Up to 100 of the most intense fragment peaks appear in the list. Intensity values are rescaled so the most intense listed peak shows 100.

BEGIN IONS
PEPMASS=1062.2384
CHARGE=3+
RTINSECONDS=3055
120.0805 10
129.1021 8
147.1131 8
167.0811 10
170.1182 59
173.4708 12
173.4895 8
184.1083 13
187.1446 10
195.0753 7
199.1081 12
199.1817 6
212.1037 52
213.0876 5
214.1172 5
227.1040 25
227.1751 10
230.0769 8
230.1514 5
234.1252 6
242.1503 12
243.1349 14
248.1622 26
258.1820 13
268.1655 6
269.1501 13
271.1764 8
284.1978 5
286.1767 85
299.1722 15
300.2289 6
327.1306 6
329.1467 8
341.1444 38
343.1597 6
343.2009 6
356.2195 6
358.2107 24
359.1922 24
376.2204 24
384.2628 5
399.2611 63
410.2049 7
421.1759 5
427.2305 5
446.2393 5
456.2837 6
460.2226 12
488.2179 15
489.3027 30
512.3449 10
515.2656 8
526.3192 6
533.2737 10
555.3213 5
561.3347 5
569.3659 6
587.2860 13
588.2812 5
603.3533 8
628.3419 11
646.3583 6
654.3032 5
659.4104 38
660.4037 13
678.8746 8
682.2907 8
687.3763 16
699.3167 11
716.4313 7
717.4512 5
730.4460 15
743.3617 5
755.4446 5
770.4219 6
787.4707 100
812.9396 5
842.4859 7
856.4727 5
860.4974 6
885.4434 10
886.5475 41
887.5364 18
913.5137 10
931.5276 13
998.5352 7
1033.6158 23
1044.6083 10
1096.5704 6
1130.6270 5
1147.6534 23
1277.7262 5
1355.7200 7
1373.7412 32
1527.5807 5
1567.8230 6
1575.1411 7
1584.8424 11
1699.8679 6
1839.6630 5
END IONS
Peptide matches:
1) AK(+86.04)LLGFGSALLDNVDPNPENFVGAGIIQTK - 0.90
Molecular formula: C144H230N36O45
Calculated mass: 3183.6816 Da
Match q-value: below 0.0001
From protein: AP-2 complex subunit alpha-1 (Ap2a1, P17426)
Residues: 906-935
Measured neutral mass: 3183.693 Da
Stretches of unproven order: A1-K2, G7-S8, L11-V14, P16-N17, P18-E19, G25-I26
Ion assignments: 120.0805 [imm(F)], 129.1021 [y1-H2O], 147.1131 [y1], 184.1083 [int. PN-CO], 199.1081 [int. PE-CO], 199.1817 [int. LL-CO], 212.1037 [int. PN], 213.0876 [int. DP], 214.1172 [int. NV], 227.1040 [int. PE], 227.1751 [int. LL], 230.0769 [int. DN], 230.1514 [y2-H2O], 242.1503 [int. IQ], 248.1622 [y2], 258.1820 [a2], 268.1655 [b2-H2O], 269.1501 [b2-NH3], 284.1978 [int. LLG], 286.1767 [b2], 299.1722 [int. GAGI], 327.1306 [int. DPN], 329.1467 [int. DNV], 341.1444 [int. NPE], 343.1597 [int. LDN], 343.2009 [int. IQT], 358.2107 [y3-H2O], 359.1922 [y3-NH3], 376.2204 [y3], 399.2611 [b3], 456.2837 [int. IIQT], 488.2179 [int. PENF], 489.3027 [y4], 512.3449 [b4], 569.3659 [b5], 587.2860 [int. PENFV], 659.4104 [y6], 687.3763 [y13++], 716.4313 [b6], 730.4460 [y7], 755.4446 [b7-H2O], 787.4707 [y8], 842.4859 [b8-H2O], 860.4974 [b8], 886.5475 [y9], 913.5137 [b9-H2O], 931.5276 [b9], 1033.6158 [y10], 1044.6083 [b10], 1130.6270 [y11-NH3], 1147.6534 [y11], 1355.7200 [y13-H2O], 1373.7412 [y13], 1567.8230 [y15-NH3], 1584.8424 [y15], 1699.8679 [y16]

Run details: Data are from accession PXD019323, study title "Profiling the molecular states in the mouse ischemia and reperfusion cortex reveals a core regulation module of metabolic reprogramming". The sample material stems from Mus musculus. Protease for the digest: trypsin. Measured on Q Exactive Plus (HCD).